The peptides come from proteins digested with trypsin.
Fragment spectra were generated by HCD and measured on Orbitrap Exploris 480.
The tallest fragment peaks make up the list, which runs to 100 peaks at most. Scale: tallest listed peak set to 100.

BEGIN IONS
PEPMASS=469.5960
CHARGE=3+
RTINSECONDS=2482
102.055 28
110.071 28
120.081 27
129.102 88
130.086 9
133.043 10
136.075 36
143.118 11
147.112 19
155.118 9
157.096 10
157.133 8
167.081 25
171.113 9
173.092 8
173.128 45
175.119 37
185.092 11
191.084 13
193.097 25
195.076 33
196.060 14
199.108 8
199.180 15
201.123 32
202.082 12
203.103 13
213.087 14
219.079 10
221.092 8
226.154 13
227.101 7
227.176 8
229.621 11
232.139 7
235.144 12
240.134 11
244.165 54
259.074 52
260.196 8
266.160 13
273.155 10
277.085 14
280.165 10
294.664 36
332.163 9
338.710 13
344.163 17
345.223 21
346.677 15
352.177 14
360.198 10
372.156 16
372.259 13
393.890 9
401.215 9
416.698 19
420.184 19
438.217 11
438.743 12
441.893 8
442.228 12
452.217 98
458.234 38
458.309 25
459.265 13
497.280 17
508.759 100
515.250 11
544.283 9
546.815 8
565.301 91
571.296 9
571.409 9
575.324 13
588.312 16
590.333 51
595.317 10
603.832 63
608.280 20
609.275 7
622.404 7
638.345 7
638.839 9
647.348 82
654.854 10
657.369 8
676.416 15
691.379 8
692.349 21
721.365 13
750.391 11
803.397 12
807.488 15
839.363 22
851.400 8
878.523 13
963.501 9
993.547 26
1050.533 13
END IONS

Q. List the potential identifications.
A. LSGGVDANALHKPK
Reliability: 99%
Other contenders: none

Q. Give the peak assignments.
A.
- y1, 147.112
- y2, 244.165
- y3, 372.259
- y5, 622.404
- y7, 807.488
- y8, 878.523
- y9, 993.547
- y9++, 497.280
- y10++, 546.815
- y11++, 575.324
- y12++, 603.832
- y13++, 647.348
- b2, 201.123
- y1-H2O, 129.102
- y1-NH3, 130.086
- y2-H2O, 226.154
- y6-NH3, 676.416
- y6-NH3++, 338.710
- y12-NH3++, 595.317
- y13-H2O++, 638.345
- y13-NH3++, 638.839
- b3-H2O, 240.134
- a2, 173.128
- SGG internal, 202.082
- imm H, 110.071

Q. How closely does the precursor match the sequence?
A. The deviation from the calculated m/z of 469.5965 is -1.1 ppm.

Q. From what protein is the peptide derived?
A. Transcription termination factor Rho (rho, Q8A7C9, Bacteroides thetaiotaomicron), residues 589 to 602; number of other genes with the same peptide: 2.